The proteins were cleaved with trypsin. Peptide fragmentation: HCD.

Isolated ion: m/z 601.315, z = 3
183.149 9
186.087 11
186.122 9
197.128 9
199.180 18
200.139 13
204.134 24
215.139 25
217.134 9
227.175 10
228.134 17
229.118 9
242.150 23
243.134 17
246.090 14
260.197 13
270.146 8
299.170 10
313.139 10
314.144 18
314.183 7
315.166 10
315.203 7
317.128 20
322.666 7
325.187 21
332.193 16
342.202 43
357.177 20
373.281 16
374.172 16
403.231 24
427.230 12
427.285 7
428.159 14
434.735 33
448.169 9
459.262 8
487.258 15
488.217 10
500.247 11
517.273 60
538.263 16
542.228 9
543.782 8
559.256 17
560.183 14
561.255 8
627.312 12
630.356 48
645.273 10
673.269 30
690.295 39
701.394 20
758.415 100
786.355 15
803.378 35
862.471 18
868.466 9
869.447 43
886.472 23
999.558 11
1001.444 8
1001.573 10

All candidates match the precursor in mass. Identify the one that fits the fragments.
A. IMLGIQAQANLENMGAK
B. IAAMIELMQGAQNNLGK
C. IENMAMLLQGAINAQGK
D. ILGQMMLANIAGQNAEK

Pick C, IENMAMLLQGAINAQGK.

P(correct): 99%
Ions assigned:
186.09	QG internal
186.12	y2-H2O
199.18	LL-CO internal
200.14	IN-CO internal
204.13	y2
215.14	a2
227.18	LL internal
228.13	IN internal
242.15	LQ internal
243.13	b2
246.09	NM internal
299.17	LQG internal
314.14	NAQ internal
314.18	y3-H2O
315.17	y3-NH3
317.13	NMA internal
332.19	y3
357.18	b3
403.23	y4
427.23	INAQ internal
448.17	NMAM internal
488.22	b4
500.25	y5-NH3
517.27	y5
542.23	b5-NH3
559.26	b5
630.36	y6
673.27	b6-NH3
690.30	b6
701.39	y7
758.42	y8
786.36	b7-NH3
803.38	b7
869.45	y9-NH3
886.47	y9
999.56	y10